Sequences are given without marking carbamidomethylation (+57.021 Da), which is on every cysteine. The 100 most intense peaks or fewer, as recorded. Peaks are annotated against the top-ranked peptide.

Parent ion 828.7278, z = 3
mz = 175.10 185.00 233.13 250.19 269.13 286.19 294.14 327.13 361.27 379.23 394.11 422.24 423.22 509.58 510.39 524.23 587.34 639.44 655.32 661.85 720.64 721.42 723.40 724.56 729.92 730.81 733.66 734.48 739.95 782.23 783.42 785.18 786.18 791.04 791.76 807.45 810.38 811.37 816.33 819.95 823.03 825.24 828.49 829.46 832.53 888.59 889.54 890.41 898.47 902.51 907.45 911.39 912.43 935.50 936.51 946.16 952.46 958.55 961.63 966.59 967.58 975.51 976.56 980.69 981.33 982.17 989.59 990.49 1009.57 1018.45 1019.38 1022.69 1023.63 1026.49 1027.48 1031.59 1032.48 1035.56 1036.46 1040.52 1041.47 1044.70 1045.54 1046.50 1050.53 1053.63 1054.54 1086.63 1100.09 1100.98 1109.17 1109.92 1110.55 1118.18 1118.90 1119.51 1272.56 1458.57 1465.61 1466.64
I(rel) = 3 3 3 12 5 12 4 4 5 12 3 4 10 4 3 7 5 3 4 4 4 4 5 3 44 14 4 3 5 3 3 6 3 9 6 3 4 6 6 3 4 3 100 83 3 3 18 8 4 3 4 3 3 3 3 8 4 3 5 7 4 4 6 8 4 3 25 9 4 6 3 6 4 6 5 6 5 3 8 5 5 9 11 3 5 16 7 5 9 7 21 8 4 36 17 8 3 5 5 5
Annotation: 233.13 b2-NH3+, 250.19 b2+, 269.13 y2-NH3+, 286.19 y2+, 327.13 y5++, 361.27 b3-H2O+, 379.23 b3+, 423.22 y3+, 524.23 y4+, 729.92 y11++, 782.23 y6+, 816.33 y13++, 823.03 precursor-H2O+++, 889.54 y14++, 907.45 b15-H2O++, 946.16 y15++, 980.69 y16-H2O++ or b16++, 989.59 y16++, 1009.57 b9-NH3+, 1026.49 b9+, 1031.59 b17++, 1040.52 y8+, 1053.63 y17++, 1100.09 b18++, 1109.17 y18-H2O++, 1118.18 y18++, 1458.57 y11+
Rank 1: LK[Label:13C(6)15N(2)]EQSIFGDHR[Label:13C(6)15N(4)]DEEEETHMK[Label:13C(6)15N(2)] [99%]
Mods: a heavy SILAC label on K2, a heavy SILAC label on R11 and a heavy SILAC label on K20
Formula: C85[13C]18H160N22[15N]8O38S
Mass error: +0.7 ppm
Backbone bonds with an ion: 13 of 19
Species: Homo sapiens
Measured neutral mass: 2483.162 Da

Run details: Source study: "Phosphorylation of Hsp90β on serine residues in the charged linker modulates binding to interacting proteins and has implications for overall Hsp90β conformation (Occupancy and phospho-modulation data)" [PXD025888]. The sample was obtained from Homo sapiens. The instrument used was Orbitrap Fusion. The fragment scans are low resolution (about ±0.5 m/z).